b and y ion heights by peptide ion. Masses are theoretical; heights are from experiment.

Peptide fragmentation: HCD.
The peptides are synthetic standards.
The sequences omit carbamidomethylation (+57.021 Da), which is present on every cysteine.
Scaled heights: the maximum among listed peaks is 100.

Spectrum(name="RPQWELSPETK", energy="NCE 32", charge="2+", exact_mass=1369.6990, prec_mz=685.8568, peak_list=[(147.113, 35, "y1"), (248.160, 96, "y2"), (254.161, 8, "b2"), (449.233, 7, "b7^2+"), (474.256, 54, "y4"), (497.759, 5, "b8^2+"), (561.288, 14, "y5"), (562.280, 4, "b9^2+"), (568.299, 5, "b4"), (612.804, 4, "b10^2+"), (674.372, 6, "y6"), (697.342, 27, "b5"), (810.426, 28, "b6"), (897.458, 100, "b7"), (989.494, 5, "y8"), (1123.553, 96, "b9"), (1214.605, 5, "y10"), (1224.601, 22, "b10")])

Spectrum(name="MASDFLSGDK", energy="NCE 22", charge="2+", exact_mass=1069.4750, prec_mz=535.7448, peak_list=[(147.113, 1, "y1"), (203.085, 57, "b2"), (290.117, 6, "b3"), (319.161, 3, "y3"), (405.144, 5, "b4"), (406.193, 10, "y4"), (434.706, 3, "y8^2+"), (470.225, 2, "y9^2+"), (519.277, 8, "y5"), (552.212, 3, "b5"), (665.296, 2, "b6"), (666.346, 10, "y6"), (781.373, 11, "y7"), (868.405, 100, "y8"), (939.442, 45, "y9")])

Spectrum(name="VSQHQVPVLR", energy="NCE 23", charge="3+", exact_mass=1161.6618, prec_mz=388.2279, peak_list=[(175.119, 3, "y1"), (187.108, 6, "b2"), (242.666, 25, "y4^2+"), (288.203, 5, "y2"), (290.646, 8, "b5^2+"), (340.180, 6, "b6^2+"), (387.271, 7, "y3"), (388.706, 2, "b7^2+"), (424.759, 22, "y7^2+"), (452.225, 2, "b4"), (484.324, 100, "y4"), (488.788, 5, "y8^2+"), (532.304, 97, "y9^2+"), (580.284, 24, "b5"), (583.393, 7, "y5"), (679.352, 9, "b6"), (711.451, 8, "y6"), (848.510, 4, "y7")])

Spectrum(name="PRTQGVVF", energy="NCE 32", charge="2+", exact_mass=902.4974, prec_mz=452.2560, peak_list=[(166.086, 59, "y1"), (254.161, 4, "b2"), (265.155, 19, "y2"), (270.648, 8, "b5^2+"), (320.182, 4, "b6^2+"), (483.267, 5, "b4"), (540.289, 57, "b5"), (639.357, 100, "b6"), (738.426, 35, "b7")])

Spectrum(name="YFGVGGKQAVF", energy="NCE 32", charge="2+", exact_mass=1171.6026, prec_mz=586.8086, peak_list=[(166.086, 83, "y1"), (265.155, 16, "y2"), (311.139, 92, "b2"), (368.160, 100, "b3"), (419.216, 2, "b8^2+"), (454.735, 3, "b9^2+"), (464.250, 6, "y4"), (467.229, 6, "b4"), (592.345, 7, "y5"), (649.367, 9, "y6"), (706.388, 54, "y7"), (709.367, 8, "b7"), (805.457, 8, "y8"), (837.425, 13, "b8"), (862.478, 63, "y9"), (908.462, 57, "b9"), (1007.531, 11, "b10"), (1009.547, 9, "y10")])

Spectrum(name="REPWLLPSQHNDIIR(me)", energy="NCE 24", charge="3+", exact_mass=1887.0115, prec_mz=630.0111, peak_list=[(189.135, 7, "y1"), (302.219, 2, "y2"), (341.687, 6, "b5^2+"), (391.219, 14, "y6^2+"), (398.229, 8, "b6^2+"), (415.303, 6, "y3"), (455.249, 2, "y7^2+"), (530.330, 6, "y4"), (547.291, 100, "y9^2+"), (569.283, 9, "b4"), (603.833, 13, "y10^2+"), (622.830, 20, "b10^2+"), (644.373, 21, "y5"), (679.852, 6, "b11^2+"), (682.367, 38, "b5"), (737.365, 12, "b12^2+"), (781.432, 19, "y6"), (793.907, 6, "b13^2+"), (795.451, 62, "b6"), (801.941, 6, "y13^2+"), (850.449, 7, "b14^2+"), (909.490, 6, "y7"), (979.536, 4, "b8"), (996.522, 6, "y8"), (1093.575, 29, "y9"), (1107.595, 11, "b9")])

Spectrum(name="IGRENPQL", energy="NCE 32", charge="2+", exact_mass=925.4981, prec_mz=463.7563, peak_list=[(132.102, 7, "y1"), (260.160, 1, "y2"), (285.653, 4, "b5^2+"), (327.214, 3, "b3"), (334.180, 15, "b6^2+"), (357.213, 7, "y3"), (398.209, 5, "b7^2+"), (456.257, 5, "b4"), (570.299, 100, "b5"), (667.352, 3, "b6"), (795.411, 13, "b7"), (813.421, 8, "y7")])